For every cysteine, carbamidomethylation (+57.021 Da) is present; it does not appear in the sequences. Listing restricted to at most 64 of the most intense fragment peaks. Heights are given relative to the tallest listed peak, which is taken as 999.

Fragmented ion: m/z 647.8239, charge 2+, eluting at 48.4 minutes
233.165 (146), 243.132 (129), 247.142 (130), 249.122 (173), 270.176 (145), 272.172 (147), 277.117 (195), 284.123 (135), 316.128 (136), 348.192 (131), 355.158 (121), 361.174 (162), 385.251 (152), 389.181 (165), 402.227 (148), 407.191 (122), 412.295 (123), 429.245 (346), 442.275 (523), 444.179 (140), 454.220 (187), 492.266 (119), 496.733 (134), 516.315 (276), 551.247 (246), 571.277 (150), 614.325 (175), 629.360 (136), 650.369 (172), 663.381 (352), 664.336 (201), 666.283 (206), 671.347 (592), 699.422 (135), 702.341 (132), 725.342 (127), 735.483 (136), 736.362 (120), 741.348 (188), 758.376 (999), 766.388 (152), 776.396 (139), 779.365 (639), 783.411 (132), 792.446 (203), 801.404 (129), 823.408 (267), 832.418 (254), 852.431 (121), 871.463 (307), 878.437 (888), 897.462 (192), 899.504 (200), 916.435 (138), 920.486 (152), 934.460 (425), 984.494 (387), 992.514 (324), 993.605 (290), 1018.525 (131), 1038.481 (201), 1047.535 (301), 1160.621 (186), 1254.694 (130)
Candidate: EFFISGGDGLPR [0.99]
PTMs: none
Matched intensity: 26%
Backbone bonds with an ion: 8 of 11
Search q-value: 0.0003
Order taken from the database: E1-F2, G7-D8, P11-R12
Fragment annotation: 272.172 y2; 385.251 y3; 442.275 y4; 614.325 y6; 671.347 y7; 758.376 y8; 871.463 y9; 1018.525 y10; 277.117 b2; 741.348 y8-17; 249.122 a2; 348.192 int(FIS)

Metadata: organism=Arabidopsis thaliana. Recorded for this sample: extract: IgG bead affinity purification, in-gel tryptic digest. Enzyme: trypsin. Data acquired on maXis.